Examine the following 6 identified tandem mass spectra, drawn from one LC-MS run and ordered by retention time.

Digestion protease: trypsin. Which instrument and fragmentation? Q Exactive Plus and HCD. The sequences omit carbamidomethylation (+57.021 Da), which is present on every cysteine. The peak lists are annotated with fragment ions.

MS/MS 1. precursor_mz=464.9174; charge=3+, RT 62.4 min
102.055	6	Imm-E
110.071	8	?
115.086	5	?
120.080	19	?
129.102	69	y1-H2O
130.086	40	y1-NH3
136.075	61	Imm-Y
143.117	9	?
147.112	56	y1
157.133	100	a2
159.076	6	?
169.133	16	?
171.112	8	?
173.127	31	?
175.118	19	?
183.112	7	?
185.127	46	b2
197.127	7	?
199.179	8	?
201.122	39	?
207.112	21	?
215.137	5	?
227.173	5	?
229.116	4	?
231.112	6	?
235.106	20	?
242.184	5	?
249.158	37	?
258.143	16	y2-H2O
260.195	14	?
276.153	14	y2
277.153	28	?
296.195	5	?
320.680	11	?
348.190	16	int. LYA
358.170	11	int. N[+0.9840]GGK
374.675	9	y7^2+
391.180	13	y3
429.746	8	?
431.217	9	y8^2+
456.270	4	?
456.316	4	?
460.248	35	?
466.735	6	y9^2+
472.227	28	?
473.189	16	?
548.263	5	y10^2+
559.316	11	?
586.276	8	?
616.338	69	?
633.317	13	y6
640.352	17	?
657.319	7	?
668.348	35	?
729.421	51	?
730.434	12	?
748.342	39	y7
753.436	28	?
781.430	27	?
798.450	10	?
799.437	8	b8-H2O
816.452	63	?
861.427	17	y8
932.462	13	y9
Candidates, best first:
1) ALLYAIN[+0.9840]GGKDEK 99%
Modifications: deamidation on N7; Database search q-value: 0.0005

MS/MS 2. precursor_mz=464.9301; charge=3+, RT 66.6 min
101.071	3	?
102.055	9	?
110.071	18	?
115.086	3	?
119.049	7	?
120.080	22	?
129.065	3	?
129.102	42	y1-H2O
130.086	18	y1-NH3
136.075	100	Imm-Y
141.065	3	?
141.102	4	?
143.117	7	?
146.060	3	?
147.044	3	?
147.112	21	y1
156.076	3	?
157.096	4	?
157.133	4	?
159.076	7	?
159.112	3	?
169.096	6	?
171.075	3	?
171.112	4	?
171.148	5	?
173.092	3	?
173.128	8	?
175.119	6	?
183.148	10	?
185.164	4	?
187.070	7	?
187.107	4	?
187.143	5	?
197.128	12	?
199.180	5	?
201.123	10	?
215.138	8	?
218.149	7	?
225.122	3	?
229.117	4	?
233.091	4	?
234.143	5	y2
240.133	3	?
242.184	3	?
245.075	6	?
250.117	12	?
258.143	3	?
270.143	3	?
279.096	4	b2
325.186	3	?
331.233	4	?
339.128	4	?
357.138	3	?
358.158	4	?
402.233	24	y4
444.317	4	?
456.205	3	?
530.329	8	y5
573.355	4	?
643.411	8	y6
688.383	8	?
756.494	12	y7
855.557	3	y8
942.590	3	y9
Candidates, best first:
1) YN[+0.9840]ATSVLLKPASK 90%
Modifications: deamidation on N2

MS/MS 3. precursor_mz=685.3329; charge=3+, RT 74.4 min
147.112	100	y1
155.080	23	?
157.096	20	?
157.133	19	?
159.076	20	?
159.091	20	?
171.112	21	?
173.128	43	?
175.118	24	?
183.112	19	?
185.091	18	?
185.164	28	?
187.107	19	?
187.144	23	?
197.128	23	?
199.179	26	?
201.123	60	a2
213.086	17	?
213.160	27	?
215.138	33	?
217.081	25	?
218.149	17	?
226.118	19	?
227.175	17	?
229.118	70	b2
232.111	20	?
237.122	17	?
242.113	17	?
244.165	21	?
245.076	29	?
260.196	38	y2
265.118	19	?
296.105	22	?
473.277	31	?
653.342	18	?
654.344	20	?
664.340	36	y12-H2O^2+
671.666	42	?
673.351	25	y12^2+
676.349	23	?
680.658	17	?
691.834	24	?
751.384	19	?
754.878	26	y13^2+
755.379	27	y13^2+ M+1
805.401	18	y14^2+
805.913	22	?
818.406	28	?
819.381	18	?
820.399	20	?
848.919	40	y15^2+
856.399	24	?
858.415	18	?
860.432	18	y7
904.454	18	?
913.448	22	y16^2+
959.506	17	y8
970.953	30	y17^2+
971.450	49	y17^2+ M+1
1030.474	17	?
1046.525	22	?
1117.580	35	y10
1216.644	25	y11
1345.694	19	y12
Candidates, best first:
1) LN[+0.9840]ESTYEVSAVREGEELK 99%
Modifications: deamidation on N2; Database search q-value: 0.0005

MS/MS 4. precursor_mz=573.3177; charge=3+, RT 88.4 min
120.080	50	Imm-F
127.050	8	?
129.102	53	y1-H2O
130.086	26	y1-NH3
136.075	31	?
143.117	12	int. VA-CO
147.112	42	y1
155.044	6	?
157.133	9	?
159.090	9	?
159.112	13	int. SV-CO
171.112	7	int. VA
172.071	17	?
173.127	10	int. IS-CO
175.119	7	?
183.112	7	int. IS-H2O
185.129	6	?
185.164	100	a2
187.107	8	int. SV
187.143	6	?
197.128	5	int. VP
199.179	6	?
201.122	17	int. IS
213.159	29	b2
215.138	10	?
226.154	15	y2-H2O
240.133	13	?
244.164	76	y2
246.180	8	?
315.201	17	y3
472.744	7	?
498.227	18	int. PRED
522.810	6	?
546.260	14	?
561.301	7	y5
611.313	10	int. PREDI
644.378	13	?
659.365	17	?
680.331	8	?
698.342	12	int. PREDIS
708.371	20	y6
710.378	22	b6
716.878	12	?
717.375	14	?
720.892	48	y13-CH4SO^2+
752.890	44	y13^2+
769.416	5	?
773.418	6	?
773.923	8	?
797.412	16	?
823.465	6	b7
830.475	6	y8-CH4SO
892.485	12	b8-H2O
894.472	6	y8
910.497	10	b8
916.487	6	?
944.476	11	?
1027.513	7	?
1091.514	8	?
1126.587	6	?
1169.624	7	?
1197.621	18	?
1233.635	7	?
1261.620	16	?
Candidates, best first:
1) IVPREDISVFM[+15.9949]VAPK isolated at M+1 99%
Modifications: oxidation on M11; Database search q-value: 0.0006

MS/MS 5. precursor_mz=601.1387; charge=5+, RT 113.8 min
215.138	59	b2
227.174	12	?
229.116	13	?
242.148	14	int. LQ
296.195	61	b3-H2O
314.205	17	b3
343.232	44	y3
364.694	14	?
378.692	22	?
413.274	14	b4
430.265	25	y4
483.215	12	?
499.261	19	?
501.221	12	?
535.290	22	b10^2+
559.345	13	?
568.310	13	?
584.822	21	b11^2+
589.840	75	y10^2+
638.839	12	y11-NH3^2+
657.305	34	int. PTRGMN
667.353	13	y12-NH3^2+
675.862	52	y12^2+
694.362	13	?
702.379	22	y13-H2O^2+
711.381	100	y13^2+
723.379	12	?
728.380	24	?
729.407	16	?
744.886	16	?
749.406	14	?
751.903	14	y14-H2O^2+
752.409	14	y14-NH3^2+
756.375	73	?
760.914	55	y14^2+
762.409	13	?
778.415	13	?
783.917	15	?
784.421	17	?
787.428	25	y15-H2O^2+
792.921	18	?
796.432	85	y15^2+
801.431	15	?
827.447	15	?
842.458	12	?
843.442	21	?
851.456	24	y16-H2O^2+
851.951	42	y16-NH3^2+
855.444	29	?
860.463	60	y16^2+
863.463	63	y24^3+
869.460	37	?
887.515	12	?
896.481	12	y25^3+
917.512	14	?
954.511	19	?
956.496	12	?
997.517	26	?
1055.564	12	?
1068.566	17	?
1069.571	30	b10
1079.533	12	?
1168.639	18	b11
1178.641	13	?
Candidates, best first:
1) ITVVPTRGMNVLQAVAGDVRLGWHSPVK isolated at M+1 90%
Modifications: none; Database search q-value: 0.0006

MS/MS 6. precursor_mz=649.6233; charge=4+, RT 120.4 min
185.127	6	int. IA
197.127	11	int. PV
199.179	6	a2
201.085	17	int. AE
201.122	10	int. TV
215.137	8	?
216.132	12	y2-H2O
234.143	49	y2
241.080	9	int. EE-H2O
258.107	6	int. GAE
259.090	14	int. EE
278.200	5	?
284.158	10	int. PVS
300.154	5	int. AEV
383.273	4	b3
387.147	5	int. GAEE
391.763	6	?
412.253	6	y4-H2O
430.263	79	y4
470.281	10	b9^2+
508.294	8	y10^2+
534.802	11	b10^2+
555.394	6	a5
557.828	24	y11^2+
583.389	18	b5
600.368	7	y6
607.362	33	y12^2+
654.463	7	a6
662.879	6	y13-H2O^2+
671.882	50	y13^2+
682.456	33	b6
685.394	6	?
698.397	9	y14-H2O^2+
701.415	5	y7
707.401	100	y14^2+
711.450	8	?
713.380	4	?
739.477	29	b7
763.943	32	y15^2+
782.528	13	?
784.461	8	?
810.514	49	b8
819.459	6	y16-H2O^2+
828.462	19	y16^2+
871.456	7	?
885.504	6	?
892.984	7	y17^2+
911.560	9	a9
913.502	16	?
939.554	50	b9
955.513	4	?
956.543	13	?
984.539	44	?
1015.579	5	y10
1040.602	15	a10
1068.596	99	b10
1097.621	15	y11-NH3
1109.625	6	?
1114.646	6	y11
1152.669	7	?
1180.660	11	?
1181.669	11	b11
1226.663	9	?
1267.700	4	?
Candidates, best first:
1) LLRTVVGAEEIAEVVSRATGIPVSK isolated at M+1 90%
Modifications: none; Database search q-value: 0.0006